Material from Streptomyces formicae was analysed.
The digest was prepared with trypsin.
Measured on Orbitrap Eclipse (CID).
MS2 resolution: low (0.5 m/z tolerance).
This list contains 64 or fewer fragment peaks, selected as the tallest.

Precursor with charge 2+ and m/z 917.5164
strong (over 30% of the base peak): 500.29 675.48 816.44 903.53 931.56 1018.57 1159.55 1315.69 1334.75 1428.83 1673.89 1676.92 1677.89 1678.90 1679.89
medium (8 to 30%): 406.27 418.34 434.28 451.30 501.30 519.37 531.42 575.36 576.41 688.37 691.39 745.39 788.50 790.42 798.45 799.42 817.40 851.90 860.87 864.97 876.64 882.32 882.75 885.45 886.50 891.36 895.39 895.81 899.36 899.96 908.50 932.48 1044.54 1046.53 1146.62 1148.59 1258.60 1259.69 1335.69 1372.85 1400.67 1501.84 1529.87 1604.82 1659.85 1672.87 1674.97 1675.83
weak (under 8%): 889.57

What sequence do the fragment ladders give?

Neutral precursor mass: 1833.018 Da, from m/z 917.5164 at charge 2+.

Reading from the C-terminal end, the y series starts at water plus a proton (19.018):
y(n) 575.36: +556.34 = a gap, not read here
y(n) 688.37: +113.01 = L/I
y(n) 816.44: +128.07 = Q
y(n) 931.56: +115.12 = D
y(n) 1046.53: +114.97 = D
y(n) 1159.55: +113.02 = L/I
y(n) 1258.60: +99.05 = V
y(n) 1315.69: +57.09 = G
y(n) 1428.83: +113.14 = L/I
Last y -> MH+ (whole peptide): 405.20 = T with the terminal +304.21

Starting from a proton (1.007), the b series reads from the N-terminus:
b1 406.27: +405.26 = T with the terminal +304.21
b2 519.37: +113.10 = L/I
b3 576.41: +57.04 = G
b4 675.48: +99.07 = V
b5 788.50: +113.02 = L/I
b6 903.53: +115.03 = D
b7 1018.57: +115.04 = D
b8 1146.62: +128.05 = Q
b9 1259.69: +113.07 = L/I
b10 1372.85: +113.16 = L/I
b11 1501.84: +128.99 = E
b13 1659.85: +158.01 = a mass that would fit A + S, or G + T
From the final b ion to the full peptide (MH+, water subtracted): 156.16 = R

That gives [TMTpro]-TLGVLDDQLLE{158.01}R; these steps do not settle the rest. Any L could be I.

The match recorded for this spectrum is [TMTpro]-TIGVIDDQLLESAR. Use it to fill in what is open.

The gap of 158.01 is SA, calculated 158.069.
Peptide mass: 1833.017 Da (calculated).

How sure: confident
Peak annotations:
575.36 y5
688.37 y6
816.44 y7
931.56 y8
1046.53 y9
1159.55 y10
1258.60 y11
1315.69 y12
1428.83 y13
406.27 b1
519.37 b2
576.41 b3
675.48 b4
788.50 b5
903.53 b6
1018.57 b7
1146.62 b8
1259.69 b9
1372.85 b10
1501.84 b11
1659.85 b13
798.45 y7-H2O
885.45 b6-H2O
908.50 precursor-H2O++
817.40 y7 13C
932.48 y8 13C